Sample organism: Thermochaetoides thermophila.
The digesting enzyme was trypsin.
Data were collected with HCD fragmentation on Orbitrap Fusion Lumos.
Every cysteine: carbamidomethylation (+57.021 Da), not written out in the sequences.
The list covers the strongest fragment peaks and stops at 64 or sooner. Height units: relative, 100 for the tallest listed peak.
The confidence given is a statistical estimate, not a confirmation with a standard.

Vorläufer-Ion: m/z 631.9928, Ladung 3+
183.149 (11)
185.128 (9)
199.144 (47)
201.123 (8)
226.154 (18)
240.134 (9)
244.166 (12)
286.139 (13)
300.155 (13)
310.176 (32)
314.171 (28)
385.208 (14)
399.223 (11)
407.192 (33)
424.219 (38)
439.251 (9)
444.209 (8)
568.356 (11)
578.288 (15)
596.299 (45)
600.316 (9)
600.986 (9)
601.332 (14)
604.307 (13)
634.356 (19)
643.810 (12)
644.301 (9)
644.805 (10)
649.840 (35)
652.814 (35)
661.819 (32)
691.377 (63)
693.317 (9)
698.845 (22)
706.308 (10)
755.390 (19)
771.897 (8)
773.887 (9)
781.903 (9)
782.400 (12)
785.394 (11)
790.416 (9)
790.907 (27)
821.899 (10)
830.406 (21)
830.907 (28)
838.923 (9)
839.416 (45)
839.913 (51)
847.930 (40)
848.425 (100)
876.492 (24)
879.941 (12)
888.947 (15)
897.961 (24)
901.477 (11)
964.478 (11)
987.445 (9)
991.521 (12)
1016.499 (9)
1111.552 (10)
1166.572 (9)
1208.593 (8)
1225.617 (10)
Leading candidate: unidentified